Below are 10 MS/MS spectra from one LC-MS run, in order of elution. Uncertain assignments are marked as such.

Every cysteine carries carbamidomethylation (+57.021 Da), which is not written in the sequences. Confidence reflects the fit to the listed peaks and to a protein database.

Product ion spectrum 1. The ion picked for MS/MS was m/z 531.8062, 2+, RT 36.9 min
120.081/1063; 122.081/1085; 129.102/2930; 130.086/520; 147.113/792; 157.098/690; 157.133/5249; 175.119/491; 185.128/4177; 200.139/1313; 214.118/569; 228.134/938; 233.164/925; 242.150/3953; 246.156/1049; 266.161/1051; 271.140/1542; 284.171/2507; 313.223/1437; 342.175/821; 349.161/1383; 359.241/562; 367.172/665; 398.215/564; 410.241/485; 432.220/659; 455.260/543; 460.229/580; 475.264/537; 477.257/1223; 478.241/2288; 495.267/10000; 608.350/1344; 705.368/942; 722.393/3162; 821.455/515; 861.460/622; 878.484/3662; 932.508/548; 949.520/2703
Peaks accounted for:
y1 +K 147.113
y2 +H 284.171
y3 +N 398.215
y4 +P 495.267
y5 +I 608.350
y6 +N 722.393
y7 +V 821.455
y8 +G 878.484
y9 +A 949.520
y9++ 475.264
b2 +IA 185.128
b3 +G 242.150
b5 +VN 455.260
y1-H2O 129.102
y1-NH3 130.086
y2-H2O 266.161
y4-H2O 477.257
y4-NH3 478.241
y6-NH3 705.368
y8-NH3 861.460
a2 157.133
int. GV 157.098
int. NI-CO 200.139
int. VN 214.118
int. NI 228.134
int. GVN 271.140
int. AGVN 342.175
int. PNH 349.161
Proposed peptide: IAGVNIPNHK (very high)
Precursor mass error: -0.3 ppm

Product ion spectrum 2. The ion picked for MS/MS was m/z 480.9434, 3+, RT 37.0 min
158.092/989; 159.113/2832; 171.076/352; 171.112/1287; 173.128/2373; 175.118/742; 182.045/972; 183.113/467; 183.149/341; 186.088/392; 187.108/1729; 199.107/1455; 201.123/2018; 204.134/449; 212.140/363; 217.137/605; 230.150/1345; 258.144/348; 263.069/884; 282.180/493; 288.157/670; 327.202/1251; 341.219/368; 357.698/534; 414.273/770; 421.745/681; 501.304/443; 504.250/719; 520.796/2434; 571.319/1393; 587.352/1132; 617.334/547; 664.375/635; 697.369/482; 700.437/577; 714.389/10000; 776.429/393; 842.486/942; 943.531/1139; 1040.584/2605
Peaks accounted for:
y1 +R 175.118
y4 +SNQ 504.250
y5 +L 617.334
y6 +P 714.389
y6++ 357.698
y7 +K 842.486
y7++ 421.745
y8 +T 943.531
y9 +P 1040.584
y9++ 520.796
y10++ +T 571.319
y12++ +SV 664.375
b2 +IS 201.123
y1-NH3 158.092
b2-H2O 183.113
b3-H2O 282.180
a2 173.128
int. SV-CO 159.113
int. TP-CO 171.112
int. SV 187.108
int. TP 199.107
int. TK-H2O 212.140
int. TK 230.150
int. SVT 288.157
int. PTK 327.202
Proposed peptide: ISVTPTKPLSNQR (very high)
Precursor mass error: -0.9 ppm

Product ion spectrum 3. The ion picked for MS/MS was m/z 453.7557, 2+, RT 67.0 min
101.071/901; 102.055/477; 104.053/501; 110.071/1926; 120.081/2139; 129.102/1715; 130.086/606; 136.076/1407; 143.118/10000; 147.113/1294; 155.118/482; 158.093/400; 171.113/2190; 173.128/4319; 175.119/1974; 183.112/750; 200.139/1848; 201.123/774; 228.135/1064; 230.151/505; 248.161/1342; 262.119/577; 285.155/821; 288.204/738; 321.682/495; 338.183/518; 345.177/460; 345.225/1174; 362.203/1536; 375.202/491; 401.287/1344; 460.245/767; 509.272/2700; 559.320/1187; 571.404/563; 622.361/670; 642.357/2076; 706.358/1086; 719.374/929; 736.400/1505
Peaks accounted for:
y1 +K 147.113
y2 +T 248.161
y3 +N 362.203
y4 +F 509.272
y5 +I 622.361
y6 +N 736.400
b2 +GL 171.113
b3 +N 285.155
y1-H2O 129.102
y1-NH3 130.086
y2-H2O 230.151
y3-NH3 345.177
y6-NH3 719.374
a2 143.118
int. LN-CO 200.139
int. LN 228.135
int. FN 262.119
int. NIF 375.202
imm(F) 120.081
Proposed peptide: GLNIFNTK (very high)
Precursor mass error: -0.2 ppm

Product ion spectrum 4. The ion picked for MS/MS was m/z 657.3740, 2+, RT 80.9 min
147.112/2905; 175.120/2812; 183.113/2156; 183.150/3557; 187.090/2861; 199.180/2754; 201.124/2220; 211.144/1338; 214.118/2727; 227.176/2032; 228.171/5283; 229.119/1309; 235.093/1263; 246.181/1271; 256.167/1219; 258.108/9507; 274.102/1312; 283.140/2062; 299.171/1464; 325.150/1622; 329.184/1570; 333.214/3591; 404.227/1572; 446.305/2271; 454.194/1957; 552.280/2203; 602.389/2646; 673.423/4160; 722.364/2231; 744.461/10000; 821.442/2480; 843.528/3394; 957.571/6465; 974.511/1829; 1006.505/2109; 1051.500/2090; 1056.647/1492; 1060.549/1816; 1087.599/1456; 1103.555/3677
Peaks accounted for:
y1 +K 147.112
y2 +V 246.181
y3 +S 333.214
y6 +GVL 602.389
y7 +A 673.423
y8 +A 744.461
y9 +V 843.528
y10 +N 957.571
y11 +V 1056.647
b3 +GAE 258.108
y2-H2O 228.171
b5-NH3 454.194
b6-H2O 552.280
int. LS-H2O 183.113
int. LS 201.124
int. VN 214.118
int. EV 229.119
int. VAAG 299.171
Proposed peptide: GAEVNVAAGVLSVK (very high)
Precursor mass error: -1.2 ppm

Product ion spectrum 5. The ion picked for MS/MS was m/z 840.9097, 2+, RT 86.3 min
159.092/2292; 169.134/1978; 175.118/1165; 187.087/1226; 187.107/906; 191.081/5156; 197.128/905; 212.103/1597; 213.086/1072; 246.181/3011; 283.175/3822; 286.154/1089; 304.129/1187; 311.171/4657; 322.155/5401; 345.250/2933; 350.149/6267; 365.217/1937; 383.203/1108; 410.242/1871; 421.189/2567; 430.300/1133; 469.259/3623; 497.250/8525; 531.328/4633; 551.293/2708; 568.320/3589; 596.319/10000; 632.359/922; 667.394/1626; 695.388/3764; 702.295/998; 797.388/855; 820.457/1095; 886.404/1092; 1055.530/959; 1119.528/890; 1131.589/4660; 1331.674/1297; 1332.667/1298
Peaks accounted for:
y2 +VK 246.181
y4 +LA 430.300
y6 +SD 632.359
y8 +TS 820.457
y11 +PDV 1131.589
y13 +AE 1331.674
b2 +YW 350.149
b3 +A 421.189
a2 322.155
imm(W) 159.092
y13 isotope 1332.667
Proposed peptide: YWAEPDVTSSDLAVK (very high)
Precursor mass error: +0.3 ppm

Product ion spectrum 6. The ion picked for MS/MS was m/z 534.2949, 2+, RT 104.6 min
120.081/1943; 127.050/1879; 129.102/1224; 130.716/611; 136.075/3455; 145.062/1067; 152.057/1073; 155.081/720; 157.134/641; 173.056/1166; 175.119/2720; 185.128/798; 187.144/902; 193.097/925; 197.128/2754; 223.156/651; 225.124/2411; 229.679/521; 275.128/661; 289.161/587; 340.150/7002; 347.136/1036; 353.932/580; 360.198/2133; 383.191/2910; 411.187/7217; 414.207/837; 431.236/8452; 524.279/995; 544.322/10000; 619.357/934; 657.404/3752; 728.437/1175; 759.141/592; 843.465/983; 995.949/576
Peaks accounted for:
y1 +R 175.119
y2 +N 289.161
y3 +A 360.198
y4 +A 431.236
y5 +L 544.322
y6 +L 657.404
y7 +A 728.437
y8 +D 843.465
b2 +(-17.03)-QI 225.124
b3 +D 340.150
b4 +A 411.187
y4-NH3 414.207
a2 197.128
a4 383.191
int. AL-CO 157.134
int. AL 185.128
Proposed peptide: (-17.03)-QIDALLAANR (very high)
Precursor mass error: -1.7 ppm

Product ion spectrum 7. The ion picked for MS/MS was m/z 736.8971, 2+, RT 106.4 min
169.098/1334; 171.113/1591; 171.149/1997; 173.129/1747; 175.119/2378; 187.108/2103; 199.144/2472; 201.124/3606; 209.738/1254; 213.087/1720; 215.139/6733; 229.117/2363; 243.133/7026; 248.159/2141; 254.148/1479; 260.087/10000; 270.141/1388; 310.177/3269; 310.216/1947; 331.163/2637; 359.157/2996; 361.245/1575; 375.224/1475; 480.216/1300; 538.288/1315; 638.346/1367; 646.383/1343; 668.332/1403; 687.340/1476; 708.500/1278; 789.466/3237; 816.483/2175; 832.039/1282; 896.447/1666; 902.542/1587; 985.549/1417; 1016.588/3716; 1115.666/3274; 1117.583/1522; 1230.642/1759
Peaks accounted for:
y3 +IDK 375.224
y6 +TAV 646.383
y8 +GI 816.483
y11 +DDA 1117.583
y12 +L 1230.642
b2 +IE 243.133
a2 215.139
Proposed peptide: IELDDAGITAVIDK (high)
Precursor mass error: +1.8 ppm
Another precursor seems to contribute: SGDVVNLDITVITK, charge 2, m/z 737.41; its peaks: y2 248.159, b3 260.087, b4 359.157, y3 361.245, y10 1115.666

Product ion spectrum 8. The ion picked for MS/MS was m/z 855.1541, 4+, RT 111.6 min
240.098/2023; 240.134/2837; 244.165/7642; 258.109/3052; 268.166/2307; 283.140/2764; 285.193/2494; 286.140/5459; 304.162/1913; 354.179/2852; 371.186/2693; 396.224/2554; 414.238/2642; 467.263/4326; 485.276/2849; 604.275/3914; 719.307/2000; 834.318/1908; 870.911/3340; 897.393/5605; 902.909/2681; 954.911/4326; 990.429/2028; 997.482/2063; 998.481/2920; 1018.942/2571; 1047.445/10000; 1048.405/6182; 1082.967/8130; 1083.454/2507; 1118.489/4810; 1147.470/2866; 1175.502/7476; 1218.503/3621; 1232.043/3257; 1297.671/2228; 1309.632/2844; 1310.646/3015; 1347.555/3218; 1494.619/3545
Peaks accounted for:
y2 +ER 304.162
y17++ 902.909
b3 +DGL 286.140
y17-CH4SO++ 870.911
Proposed peptide: DGLDVVVDAGATCVIQPGGSM(+15.99)RDDEVIAAADER (low)

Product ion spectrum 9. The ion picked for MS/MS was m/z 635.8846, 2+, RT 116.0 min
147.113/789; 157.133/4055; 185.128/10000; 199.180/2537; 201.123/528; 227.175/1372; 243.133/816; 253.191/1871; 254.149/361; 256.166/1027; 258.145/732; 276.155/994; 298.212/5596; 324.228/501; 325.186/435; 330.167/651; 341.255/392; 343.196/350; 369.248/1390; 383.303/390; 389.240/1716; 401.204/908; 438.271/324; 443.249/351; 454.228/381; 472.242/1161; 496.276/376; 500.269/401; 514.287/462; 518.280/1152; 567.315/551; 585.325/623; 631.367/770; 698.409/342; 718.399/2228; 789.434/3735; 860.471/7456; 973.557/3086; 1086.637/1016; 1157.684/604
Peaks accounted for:
y1 +K 147.113
y2 +E 276.155
y3 +L 389.240
y4 +E 518.280
y5 +L 631.367
y6 +S 718.399
y7 +A 789.434
y8 +A 860.471
y9 +L 973.557
y10 +L 1086.637
y11 +A 1157.684
b2 +LA 185.128
b3 +L 298.212
y2-H2O 258.145
y4-H2O 500.269
a2 157.133
int. LL-CO 199.180
int. SL 201.123
int. LL 227.175
int. LE 243.133
int. LAA 256.166
int. SLE 330.167
int. LAAS 343.196
int. ALLA 369.248
int. ASLE 401.204
int. SLEL 443.249
Proposed peptide: LALLAASLELEK (very high)
Precursor mass error: +0.2 ppm

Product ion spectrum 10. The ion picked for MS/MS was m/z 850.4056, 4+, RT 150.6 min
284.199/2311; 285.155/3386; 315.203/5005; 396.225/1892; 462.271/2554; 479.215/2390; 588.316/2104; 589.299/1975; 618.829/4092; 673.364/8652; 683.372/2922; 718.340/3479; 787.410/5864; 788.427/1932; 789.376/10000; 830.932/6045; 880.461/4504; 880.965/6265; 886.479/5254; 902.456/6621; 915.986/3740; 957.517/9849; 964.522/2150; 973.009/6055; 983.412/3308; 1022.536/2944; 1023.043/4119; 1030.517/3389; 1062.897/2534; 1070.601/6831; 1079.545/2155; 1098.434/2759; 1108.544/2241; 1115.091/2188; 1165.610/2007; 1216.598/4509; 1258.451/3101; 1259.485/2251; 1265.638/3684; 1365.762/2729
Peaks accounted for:
y8 983.412
y9 +D 1098.434
y10 +C 1258.451
b3 +LVA 284.199
Proposed peptide: LVAWVADIAALTKPDQVYWCDGSQEEYDR (low)
Another precursor seems to contribute: FLQQAIDYEVQWQIAEIEDGR, charge 3, m/z 851.09; its peaks: b5 588.316, y6 718.340, y7 789.376, y8 902.456, y9 1030.517, y10 1216.598

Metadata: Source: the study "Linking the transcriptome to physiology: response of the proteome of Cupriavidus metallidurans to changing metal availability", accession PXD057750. Source species: Cupriavidus metallidurans CH34. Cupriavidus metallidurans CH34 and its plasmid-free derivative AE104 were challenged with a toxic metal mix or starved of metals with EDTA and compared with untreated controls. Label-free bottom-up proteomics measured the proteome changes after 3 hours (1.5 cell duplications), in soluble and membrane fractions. Ultrasonication, ultracentrifugation into soluble and membrane fractions, SP3 digestion with trypsin/Lys-C, C18 cleanup; 180 min nanoLC gradient, Orbitrap Exploris 480 with FAIMS, label-free. Experimental condition: medium: Tris-buffered mineral salt medium with sodium gluconate. Protease for the digest: trypsin. Tandem mass spectra were obtained on Orbitrap Exploris 480 by means of HCD fragmentation.